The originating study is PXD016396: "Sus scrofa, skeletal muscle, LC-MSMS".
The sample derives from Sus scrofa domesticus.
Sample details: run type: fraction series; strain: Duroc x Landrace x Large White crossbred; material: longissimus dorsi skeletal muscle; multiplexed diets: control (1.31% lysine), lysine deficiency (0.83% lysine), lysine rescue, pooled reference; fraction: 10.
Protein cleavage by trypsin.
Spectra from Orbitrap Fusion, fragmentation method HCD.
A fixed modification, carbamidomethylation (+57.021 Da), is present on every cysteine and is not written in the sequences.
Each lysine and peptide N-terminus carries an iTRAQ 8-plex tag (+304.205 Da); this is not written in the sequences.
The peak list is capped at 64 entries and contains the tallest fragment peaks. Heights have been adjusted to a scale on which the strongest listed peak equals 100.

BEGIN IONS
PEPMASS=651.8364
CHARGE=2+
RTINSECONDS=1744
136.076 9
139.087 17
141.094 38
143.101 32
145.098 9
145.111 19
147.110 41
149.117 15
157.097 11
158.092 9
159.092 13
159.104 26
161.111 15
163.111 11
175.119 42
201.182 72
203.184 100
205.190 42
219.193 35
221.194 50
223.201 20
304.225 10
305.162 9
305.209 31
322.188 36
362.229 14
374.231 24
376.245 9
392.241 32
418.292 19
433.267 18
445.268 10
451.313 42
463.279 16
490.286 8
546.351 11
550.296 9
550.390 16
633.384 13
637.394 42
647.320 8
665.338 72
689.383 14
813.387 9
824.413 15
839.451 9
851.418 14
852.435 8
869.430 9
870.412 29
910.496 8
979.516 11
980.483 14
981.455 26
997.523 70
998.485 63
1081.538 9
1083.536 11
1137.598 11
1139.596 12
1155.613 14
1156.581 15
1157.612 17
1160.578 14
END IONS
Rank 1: QGAQYEFR (probable)
Modified residues: only the fixed ones; Chemical formula: C51[13C]7H87N16[15N]O17; Calculated mass: 1301.6671 Da; Precursor error: -6.8 ppm; Backbone bonds with an ion: 6 of 7; Order not fixed by the main ion series: A3-Q4
Fragment ions:
- 175.119: y1
- 322.188: y2
- 813.387: y6
- 870.412: y7
- 433.267: b1
- 490.286: b2
- 689.383: b4
- 852.435: b5
- 158.092: y1-NH3
- 305.162: y2-NH3
- 136.076: Y immonium
- 305.209: intact tag